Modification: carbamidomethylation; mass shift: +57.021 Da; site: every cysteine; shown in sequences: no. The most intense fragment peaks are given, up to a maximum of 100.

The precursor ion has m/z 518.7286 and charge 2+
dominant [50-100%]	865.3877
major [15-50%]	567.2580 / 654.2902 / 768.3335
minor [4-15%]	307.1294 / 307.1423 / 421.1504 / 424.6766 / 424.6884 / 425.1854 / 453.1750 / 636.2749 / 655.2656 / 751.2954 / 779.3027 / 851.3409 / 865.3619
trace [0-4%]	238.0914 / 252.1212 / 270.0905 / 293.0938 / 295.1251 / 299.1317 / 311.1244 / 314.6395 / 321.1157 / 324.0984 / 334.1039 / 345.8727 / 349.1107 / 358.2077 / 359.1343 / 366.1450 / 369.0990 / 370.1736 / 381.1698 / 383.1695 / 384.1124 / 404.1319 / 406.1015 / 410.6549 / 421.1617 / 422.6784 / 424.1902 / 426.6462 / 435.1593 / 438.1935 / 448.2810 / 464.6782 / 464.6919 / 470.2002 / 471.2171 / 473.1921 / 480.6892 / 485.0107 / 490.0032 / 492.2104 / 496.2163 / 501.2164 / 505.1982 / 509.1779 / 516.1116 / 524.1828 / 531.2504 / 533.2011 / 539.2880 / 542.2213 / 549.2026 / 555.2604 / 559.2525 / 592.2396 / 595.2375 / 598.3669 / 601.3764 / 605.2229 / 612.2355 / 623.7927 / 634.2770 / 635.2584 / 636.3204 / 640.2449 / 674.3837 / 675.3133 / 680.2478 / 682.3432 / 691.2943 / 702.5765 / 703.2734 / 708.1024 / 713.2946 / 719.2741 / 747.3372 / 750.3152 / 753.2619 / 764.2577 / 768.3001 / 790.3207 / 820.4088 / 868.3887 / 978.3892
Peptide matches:
* GNPNSPYCK, high
Modifications: only the fixed ones; Intensity explained: 53%; Bond coverage: 6 of 8; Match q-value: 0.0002; Source protein: TonB-dependent receptor (CCNA_02910, A0A0H3CBS1); Species: Caulobacter vibrioides; Observed mass: 1035.443 Da; Termini: one end was not made by the enzyme; Residues whose order the peaks leave open: G1-N2, C8-K9
Fragment assignments: {"y2": 307.1423, "b4-NH3": 366.1450, "b4": 383.1695, "y7-H2O^2": 424.1902, "y7-NH3^2": 424.6884, "b5-NH3": 453.1750, "b5": 470.2002, "internal-PNSPY": 559.2525, "b6": 567.2580, "y5-H2O": 636.2749, "y5": 654.2902, "b7-NH3": 713.2946, "y6-H2O": 750.3152, "y6-NH3": 751.2954, "y6": 768.3335, "y7": 865.3877}

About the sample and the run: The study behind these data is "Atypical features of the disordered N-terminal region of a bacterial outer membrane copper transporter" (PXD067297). The sample was obtained from Caulobacter vibrioides NA1000. Peptides were generated by digestion with trypsin. The instrument in this experiment was timsTOF Pro.